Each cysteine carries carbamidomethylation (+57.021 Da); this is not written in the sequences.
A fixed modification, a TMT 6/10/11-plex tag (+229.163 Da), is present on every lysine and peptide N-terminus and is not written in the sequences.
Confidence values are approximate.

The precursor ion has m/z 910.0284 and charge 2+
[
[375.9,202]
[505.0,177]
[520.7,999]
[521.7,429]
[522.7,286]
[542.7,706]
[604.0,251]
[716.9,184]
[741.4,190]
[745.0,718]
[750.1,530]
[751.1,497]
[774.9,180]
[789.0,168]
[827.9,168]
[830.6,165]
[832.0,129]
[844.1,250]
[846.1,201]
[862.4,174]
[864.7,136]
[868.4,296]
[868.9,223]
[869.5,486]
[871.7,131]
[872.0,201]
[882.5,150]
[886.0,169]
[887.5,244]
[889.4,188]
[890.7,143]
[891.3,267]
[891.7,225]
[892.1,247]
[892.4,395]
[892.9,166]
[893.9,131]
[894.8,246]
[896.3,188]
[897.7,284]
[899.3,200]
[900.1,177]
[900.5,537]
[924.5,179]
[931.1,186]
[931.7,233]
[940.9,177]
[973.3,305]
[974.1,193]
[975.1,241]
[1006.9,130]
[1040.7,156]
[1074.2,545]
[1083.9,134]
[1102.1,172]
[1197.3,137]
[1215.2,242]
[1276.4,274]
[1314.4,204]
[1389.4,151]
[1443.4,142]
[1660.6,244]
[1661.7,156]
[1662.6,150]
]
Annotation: y(1) 375.9; y(2) 505.0; y(3) 604.0; b(5) 745.0; b(6) 844.1; y(5) 846.1; precursor-H2O^2 900.5; b(7) 973.3; b(7) 13C 974.1; y(6) 975.1; y(7) 1074.2; b(8) 1102.1; b(9)-H2O 1197.3; b(9) 1215.2; y(9) 1276.4; b(10) 1314.4; y(10) 1389.4; b(11) 1443.4
Possible sequences: {"SLLSDVEELVEK": "98%"}
Mods: only the fixed ones; Chemical formula: C75[13C]8H141N15[15N]2O27; Calculated monoisotopic mass: 1818.0392 Da; Backbone bonds with an ion: 9 of 11; Protein: Laminin subunit alpha-4 (LAMA4, Q16363); Protein positions: 348-359; Taxon: Homo sapiens; Order not fixed by the main ion series: S1-L2, S4-D5

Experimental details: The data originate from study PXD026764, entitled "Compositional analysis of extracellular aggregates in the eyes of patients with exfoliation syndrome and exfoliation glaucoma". The sample comes from Homo sapiens. Experimental condition: material: lens capsule; fraction: 23% acetonitrile elution step. Enzymatic digestion was performed using trypsin. The fragmentation method was CID, and the measurements were made on Orbitrap Fusion. Low-resolution MS/MS; allow 0.5 m/z on fragment masses.